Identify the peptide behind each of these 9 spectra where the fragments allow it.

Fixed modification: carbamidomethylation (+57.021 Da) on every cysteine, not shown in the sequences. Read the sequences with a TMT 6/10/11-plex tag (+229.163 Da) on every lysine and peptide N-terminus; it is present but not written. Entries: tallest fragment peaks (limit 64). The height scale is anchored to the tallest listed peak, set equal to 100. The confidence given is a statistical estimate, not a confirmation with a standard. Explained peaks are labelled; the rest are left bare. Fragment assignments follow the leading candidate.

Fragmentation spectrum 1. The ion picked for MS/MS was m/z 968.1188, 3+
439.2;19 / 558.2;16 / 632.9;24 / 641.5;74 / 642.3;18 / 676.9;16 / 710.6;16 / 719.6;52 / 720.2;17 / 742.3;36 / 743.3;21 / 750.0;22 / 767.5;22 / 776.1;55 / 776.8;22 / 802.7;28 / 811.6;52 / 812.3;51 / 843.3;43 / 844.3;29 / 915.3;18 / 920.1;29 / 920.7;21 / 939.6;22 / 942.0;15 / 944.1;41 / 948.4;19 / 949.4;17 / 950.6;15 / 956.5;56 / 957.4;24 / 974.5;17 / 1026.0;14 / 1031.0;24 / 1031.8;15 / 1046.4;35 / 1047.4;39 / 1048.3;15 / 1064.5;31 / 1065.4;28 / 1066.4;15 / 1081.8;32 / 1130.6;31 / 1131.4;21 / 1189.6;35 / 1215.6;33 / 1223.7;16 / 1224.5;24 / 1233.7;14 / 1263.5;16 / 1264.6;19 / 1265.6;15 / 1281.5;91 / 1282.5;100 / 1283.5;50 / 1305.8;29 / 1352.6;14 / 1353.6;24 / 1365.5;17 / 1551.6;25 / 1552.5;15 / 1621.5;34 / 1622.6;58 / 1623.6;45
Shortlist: none found

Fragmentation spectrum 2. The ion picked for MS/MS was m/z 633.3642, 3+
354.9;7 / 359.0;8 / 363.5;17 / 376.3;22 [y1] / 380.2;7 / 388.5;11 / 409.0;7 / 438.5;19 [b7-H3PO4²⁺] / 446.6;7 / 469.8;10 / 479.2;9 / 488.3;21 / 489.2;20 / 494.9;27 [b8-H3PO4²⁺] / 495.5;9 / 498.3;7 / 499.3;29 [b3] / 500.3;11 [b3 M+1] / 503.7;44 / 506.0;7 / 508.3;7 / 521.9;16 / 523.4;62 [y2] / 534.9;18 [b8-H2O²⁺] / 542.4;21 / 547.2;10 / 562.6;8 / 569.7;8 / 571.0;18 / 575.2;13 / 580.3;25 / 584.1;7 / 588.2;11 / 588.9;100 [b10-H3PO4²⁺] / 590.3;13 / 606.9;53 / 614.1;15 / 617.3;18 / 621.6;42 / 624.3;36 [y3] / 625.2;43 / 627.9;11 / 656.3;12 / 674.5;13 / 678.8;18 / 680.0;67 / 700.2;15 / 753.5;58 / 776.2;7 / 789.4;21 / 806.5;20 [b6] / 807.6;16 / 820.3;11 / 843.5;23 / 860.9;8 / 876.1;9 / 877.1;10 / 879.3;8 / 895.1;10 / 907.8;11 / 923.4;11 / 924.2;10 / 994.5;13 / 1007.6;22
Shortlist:
- AVVPPIS(+79.97)LSTTFK	moderate
- AVVPPISLS(+79.97)TTFK	very weak

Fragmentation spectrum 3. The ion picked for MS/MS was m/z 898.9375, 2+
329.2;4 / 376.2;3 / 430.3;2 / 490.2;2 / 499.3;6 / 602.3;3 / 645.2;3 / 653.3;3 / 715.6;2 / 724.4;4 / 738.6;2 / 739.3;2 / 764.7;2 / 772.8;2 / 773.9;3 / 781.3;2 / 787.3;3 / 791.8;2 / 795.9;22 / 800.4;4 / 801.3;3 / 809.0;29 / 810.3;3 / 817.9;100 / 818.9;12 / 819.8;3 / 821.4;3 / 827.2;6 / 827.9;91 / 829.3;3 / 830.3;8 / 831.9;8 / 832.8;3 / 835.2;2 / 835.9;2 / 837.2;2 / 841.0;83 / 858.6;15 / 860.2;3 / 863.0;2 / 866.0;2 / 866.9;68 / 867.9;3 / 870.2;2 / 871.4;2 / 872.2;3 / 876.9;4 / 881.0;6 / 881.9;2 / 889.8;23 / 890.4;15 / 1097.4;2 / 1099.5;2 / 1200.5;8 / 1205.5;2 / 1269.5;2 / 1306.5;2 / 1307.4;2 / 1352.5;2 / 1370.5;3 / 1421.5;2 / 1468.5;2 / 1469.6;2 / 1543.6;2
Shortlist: not identified

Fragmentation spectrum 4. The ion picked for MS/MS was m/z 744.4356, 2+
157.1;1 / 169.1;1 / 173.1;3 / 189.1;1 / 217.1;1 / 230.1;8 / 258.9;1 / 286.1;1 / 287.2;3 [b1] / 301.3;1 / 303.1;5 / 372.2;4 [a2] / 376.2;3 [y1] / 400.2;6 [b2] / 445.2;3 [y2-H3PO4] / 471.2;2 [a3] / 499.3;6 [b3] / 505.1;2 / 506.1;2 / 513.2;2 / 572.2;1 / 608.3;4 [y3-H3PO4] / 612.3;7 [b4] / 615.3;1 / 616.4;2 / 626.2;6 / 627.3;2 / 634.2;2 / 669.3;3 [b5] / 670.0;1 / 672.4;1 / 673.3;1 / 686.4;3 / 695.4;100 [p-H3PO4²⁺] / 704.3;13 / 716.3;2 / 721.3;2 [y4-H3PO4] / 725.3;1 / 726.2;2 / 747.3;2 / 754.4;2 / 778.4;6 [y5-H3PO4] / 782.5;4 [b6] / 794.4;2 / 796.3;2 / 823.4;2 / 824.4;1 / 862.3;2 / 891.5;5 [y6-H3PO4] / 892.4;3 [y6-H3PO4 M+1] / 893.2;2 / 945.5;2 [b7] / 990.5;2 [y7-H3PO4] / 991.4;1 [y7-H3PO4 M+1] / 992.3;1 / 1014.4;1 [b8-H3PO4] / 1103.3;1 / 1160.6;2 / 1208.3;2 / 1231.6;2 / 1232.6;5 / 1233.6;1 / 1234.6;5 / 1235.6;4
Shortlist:
- GLVLGIYS(+79.97)K	very strong

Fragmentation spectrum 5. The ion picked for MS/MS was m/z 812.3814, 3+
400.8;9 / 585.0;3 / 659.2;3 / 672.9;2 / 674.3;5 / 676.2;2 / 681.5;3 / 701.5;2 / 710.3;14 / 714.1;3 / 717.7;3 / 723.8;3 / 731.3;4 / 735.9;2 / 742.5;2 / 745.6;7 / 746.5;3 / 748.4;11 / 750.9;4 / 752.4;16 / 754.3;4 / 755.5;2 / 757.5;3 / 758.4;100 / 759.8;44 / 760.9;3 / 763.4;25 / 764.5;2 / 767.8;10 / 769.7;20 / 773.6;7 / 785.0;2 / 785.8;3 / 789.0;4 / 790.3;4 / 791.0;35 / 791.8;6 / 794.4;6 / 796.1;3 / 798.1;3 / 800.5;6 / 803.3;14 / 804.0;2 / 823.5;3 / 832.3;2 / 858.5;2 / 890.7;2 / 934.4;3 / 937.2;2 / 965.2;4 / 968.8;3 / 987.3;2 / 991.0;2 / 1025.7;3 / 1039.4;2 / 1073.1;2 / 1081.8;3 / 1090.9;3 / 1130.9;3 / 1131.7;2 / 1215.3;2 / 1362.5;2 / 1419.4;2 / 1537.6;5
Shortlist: unknown

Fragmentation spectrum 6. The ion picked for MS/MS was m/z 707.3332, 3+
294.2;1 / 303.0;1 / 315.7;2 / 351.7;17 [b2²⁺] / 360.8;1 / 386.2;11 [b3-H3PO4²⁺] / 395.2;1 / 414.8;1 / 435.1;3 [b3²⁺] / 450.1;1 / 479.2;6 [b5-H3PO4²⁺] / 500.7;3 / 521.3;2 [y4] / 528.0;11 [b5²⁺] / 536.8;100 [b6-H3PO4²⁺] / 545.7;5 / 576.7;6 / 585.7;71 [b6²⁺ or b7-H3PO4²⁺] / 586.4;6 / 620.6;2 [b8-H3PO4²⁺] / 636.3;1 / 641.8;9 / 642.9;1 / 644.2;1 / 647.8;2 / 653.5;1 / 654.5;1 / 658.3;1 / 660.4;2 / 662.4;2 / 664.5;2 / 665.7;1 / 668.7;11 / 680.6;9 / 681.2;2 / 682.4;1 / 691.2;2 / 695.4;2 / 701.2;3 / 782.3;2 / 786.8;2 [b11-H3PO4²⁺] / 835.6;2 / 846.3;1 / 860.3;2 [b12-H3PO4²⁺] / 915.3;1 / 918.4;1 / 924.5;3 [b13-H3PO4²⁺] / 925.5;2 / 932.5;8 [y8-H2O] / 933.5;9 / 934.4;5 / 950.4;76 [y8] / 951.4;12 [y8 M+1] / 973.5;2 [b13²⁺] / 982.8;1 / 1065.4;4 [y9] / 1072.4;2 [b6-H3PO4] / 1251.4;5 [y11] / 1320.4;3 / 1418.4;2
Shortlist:
- KDS(+79.97)GEDPATCAFQR	very strong

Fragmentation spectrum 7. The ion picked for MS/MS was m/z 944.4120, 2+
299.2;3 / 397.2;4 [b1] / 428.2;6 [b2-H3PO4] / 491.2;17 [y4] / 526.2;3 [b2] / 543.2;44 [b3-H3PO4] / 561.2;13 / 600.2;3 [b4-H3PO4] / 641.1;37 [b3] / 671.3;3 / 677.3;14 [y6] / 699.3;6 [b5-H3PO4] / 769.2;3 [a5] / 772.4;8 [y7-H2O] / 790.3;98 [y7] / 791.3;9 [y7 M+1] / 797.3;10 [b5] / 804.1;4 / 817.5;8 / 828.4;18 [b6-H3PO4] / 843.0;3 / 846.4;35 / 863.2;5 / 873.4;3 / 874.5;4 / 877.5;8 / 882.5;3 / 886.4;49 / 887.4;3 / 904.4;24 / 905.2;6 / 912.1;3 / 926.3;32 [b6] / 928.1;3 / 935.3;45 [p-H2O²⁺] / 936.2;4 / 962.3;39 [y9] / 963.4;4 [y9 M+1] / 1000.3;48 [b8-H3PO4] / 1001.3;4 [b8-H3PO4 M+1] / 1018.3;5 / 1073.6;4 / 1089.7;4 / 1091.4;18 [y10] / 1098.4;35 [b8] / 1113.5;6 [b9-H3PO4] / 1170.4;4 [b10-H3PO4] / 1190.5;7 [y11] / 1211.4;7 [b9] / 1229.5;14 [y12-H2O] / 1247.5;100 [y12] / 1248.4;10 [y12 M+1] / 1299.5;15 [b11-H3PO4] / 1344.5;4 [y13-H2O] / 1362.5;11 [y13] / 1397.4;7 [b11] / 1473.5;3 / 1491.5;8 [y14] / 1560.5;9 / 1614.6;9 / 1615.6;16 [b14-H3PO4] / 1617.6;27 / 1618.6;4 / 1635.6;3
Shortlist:
- S(+79.97)EDGVEGDLGETQSR	very strong

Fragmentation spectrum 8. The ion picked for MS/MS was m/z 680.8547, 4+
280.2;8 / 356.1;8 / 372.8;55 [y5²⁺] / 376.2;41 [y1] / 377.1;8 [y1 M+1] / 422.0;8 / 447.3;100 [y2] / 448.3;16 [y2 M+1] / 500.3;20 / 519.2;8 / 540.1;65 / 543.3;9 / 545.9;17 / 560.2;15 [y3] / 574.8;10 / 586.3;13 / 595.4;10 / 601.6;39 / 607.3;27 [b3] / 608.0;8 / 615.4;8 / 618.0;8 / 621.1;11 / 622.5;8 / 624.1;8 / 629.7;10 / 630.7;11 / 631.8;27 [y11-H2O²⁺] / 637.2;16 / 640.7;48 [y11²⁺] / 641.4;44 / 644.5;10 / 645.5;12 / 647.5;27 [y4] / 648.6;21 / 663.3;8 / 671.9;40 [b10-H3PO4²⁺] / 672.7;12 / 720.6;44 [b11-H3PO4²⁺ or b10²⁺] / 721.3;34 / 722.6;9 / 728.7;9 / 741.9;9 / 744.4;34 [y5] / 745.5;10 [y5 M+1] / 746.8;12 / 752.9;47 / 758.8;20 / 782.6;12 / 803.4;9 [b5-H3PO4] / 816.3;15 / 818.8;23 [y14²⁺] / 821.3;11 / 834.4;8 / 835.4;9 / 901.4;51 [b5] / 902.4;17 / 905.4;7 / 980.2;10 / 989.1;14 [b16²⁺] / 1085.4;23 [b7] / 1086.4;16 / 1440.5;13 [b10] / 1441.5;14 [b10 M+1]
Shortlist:
- IPS(+79.97)FFPSPEEPPSPSAPSIAK	weak
- IPSFFPS(+79.97)PEEPPSPSAPSIAK	weak

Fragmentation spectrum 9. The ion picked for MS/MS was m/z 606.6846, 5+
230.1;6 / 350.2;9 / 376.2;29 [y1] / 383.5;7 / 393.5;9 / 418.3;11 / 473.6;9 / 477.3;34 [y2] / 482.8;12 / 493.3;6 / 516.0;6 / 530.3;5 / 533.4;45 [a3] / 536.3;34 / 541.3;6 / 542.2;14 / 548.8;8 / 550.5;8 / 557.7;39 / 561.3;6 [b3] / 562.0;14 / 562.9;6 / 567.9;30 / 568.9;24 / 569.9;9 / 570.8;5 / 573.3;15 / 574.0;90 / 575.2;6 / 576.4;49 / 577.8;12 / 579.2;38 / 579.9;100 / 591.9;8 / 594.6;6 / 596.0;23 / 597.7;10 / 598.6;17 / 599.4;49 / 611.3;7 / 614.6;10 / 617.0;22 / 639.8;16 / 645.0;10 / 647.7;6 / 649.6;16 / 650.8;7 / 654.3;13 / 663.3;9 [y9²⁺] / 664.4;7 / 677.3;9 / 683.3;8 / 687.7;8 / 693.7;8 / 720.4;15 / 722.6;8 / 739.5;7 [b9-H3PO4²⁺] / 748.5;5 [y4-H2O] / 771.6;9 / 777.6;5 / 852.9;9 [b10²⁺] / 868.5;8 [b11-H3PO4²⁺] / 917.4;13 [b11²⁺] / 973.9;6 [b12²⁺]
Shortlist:
- ETTCS(+79.97)KESNEELTESCETK	weak
- ETTCSKES(+79.97)NEELTESCETK	very weak
- ETT(+79.97)CSKESNEELTESCETK	very weak
- ET(+79.97)TCSKESNEELTESCETK	very weak

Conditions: Species: Homo sapiens. The study asks how the liver proteome and phosphoproteome change when chronic hepatitis C is treated with direct-acting antivirals. Paired liver biopsies from 8 patients, taken before and immediately after treatment, were TMT-labelled and analysed for global proteins and phosphopeptides. Instrument for these spectra: Orbitrap Fusion. MS2 resolution: low (0.5 m/z tolerance).